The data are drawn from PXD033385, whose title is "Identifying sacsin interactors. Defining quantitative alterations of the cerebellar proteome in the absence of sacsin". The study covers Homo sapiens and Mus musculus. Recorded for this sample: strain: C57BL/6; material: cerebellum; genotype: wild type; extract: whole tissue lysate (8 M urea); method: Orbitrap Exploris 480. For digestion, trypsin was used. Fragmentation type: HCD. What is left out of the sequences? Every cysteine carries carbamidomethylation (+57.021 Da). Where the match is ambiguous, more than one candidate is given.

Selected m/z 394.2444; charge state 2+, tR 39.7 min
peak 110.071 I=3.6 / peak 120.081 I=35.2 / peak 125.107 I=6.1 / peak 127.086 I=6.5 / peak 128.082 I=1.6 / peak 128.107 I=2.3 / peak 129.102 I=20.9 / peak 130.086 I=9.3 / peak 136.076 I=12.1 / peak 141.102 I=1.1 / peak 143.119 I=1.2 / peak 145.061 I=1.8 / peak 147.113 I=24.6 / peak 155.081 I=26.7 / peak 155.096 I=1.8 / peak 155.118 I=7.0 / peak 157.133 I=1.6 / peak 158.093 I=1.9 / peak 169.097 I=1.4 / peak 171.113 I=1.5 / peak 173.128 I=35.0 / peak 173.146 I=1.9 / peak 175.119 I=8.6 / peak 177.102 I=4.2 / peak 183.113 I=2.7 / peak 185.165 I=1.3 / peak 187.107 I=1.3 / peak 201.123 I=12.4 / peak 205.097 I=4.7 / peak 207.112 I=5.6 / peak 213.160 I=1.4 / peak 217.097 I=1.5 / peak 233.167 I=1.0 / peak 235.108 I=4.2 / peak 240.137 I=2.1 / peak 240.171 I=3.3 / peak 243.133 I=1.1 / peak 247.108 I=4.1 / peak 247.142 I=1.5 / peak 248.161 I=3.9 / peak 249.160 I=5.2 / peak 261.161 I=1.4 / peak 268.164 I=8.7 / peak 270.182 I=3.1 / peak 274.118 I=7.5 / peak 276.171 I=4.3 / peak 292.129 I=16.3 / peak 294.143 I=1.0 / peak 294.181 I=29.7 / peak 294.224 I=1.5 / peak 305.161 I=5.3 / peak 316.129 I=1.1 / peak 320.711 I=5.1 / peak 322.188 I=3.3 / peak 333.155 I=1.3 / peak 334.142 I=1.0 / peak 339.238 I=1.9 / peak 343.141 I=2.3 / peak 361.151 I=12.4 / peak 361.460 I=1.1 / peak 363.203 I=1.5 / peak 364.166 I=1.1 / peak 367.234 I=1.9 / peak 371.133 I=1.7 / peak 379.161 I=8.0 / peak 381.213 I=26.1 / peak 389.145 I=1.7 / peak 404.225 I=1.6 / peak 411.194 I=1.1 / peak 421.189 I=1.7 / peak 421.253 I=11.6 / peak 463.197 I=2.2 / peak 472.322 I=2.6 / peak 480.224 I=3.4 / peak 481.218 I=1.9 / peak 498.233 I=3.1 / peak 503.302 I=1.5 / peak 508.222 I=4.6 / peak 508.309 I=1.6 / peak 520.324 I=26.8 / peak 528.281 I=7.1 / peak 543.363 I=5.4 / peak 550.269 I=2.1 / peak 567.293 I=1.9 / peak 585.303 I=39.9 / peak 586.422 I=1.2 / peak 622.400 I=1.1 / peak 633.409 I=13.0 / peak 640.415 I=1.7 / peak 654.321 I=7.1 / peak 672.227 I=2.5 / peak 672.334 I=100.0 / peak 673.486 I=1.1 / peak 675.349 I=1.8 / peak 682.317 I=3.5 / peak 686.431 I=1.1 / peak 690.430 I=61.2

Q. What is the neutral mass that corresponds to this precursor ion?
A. 786.474 Da, which is the difference m/z − 1.00728 multiplied by 2.

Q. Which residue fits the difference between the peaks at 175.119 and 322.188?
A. Peak-to-peak difference 147.069; matches phenylalanine (F), residue mass 147.068.

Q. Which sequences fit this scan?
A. PGIVVFR [99%]

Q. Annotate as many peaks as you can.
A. 120.081 [imm(F)]; 127.086 [a2]; 155.081 [b2]; 158.093 [y1-NH3]; 175.119 [y1]; 240.171 [a3]; 268.164 [b3]; 270.182 [internal-GIV]; 305.161 [y2-NH3]; 322.188 [y2]; 339.238 [a4]; 367.234 [b4]; 404.225 [y3-NH3]; 421.253 [y3]; 503.302 [y4-NH3]; 520.324 [y4]; 633.409 [y5]; 690.430 [y6]

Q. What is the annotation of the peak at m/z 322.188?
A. The identity of the m/z 322.188 peak is y2: the last 2 residues (FR), charge 1+.

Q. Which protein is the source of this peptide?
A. Diacylglycerol lipase-alpha (DAGLA, Q9Y4D2, Homo sapiens), residues 2 to 8 (other genes whose proteins hold it: 1).

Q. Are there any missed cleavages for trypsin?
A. It has none.